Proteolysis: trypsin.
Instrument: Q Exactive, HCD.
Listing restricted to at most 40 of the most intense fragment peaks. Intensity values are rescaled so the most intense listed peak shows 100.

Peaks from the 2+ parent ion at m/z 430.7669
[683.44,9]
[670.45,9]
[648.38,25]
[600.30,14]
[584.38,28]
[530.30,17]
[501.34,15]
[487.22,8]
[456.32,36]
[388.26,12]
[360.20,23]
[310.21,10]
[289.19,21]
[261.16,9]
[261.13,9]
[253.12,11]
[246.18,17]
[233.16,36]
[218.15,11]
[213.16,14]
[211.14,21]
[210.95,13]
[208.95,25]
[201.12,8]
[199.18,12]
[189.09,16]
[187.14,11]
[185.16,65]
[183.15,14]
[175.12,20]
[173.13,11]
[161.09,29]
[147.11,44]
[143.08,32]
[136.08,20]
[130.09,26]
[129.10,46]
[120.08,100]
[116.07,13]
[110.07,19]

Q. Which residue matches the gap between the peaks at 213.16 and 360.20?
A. Taking the difference yields 147.04, in agreement with methionine (M) with oxidation, residue mass 147.04.

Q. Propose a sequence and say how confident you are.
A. LVM[Oxidation]LVAAK 99%

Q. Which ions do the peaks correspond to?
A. 147.11 -> y1, 218.15 -> y2, 289.19 -> y3, 388.26 -> y4, 501.34 -> y5, 648.38 -> y6, 213.16 -> b2, 360.20 -> b3, 129.10 -> y1-H2O, 130.09 -> y1-NH3, 201.12 -> y2-NH3, 584.38 -> y6-CH4SO, 683.44 -> y7-CH4SO, 185.16 -> a2

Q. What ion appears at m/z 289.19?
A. Ion y3 is the peak at m/z 289.19: the last 3 residues (AAK), charge 1+.